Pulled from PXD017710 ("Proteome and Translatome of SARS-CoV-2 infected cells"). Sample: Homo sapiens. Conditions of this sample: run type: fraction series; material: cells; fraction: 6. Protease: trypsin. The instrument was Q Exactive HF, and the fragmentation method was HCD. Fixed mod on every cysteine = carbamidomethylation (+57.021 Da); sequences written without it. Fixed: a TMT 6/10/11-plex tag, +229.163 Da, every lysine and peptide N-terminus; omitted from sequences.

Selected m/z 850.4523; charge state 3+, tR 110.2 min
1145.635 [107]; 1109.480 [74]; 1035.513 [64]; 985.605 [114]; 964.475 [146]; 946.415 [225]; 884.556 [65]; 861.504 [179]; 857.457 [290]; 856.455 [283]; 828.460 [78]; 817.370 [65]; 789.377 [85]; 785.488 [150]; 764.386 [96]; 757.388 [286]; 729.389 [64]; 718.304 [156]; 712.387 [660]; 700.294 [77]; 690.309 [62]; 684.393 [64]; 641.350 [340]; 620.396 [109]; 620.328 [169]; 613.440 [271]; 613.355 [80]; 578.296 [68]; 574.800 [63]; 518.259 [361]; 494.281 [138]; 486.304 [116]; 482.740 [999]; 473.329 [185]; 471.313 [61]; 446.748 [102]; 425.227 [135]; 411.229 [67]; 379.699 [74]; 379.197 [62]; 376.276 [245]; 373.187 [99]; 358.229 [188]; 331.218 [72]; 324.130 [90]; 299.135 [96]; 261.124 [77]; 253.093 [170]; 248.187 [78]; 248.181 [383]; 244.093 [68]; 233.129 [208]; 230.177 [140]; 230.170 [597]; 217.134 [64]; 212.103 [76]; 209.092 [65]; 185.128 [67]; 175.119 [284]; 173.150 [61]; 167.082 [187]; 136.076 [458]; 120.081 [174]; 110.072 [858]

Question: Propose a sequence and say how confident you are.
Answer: TYFAHDALQQCTVGDIVLLR
Confidence: 99%

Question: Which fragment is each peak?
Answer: 175.119 (y1), 613.440 (y5), 785.488 (y7), 884.556 (y8), 985.605 (y9), 1145.635 (y10), 331.218 (b1), 494.281 (b2), 641.350 (b3), 712.387 (b4), 425.227 (b5++), 964.475 (b6), 482.740 (b6++), 1035.513 (b7), 518.259 (b7++), 574.800 (b8++), 613.355 (a3), 684.393 (a4), 185.128 (int. AL), 253.093 (int. HD), 324.130 (int. AHD), 110.072 (immonium H), 120.081 (immonium F), 136.076 (immonium Y), 230.170 (cleaved tag)